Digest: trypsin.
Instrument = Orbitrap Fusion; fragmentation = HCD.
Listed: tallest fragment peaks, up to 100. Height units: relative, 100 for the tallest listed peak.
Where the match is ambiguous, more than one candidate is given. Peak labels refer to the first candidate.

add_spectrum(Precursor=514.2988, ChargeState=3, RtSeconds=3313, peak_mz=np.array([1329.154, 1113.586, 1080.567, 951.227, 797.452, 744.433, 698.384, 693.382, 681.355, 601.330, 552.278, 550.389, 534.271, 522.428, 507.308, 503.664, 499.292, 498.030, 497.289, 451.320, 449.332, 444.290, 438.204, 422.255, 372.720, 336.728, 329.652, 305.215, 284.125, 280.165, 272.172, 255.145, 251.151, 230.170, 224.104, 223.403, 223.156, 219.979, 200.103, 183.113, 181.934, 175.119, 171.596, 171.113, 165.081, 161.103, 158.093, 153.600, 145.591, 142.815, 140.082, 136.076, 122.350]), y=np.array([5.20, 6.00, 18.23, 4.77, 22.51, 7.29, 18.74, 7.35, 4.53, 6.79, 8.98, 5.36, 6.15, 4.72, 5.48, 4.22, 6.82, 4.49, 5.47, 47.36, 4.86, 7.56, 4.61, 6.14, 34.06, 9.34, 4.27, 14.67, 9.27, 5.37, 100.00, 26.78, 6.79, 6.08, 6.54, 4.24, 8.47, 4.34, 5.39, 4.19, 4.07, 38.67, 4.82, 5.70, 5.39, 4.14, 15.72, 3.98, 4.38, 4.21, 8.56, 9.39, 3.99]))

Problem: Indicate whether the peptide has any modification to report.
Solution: Yes. Present: a TMTpro tag on the N-terminus.

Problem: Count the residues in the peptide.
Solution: 11 residues.

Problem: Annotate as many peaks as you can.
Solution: y1 = 175.119 | y2 = 272.172 | y5 = 601.330 | y6 = 698.384 | y7 = 797.452 | y10 = 1080.567 | b4 = 744.433 | b4 2+ = 372.720 | b5 2+ = 422.255 | y1-NH3 = 158.093 | y2-NH3 = 255.145 | y6-NH3 = 681.355 | internal PAD = 284.125 | whole tag = 305.215

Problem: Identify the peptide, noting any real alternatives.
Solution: {"[TMTpro]-RPADVPTVEPR": "99%"}

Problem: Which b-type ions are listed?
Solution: b4 and b5.

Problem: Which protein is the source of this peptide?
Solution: Capping protein inhibiting regulator of actin dynamics (Cracd, A0ABK0LCY4), residues 742 to 752 (other genes whose proteins hold it: 1).

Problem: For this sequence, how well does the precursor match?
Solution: The mass error is +3.4 ppm, as the calculated m/z is 514.2971.

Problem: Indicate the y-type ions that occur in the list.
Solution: y1, y2, y5, y6, y7 and y10.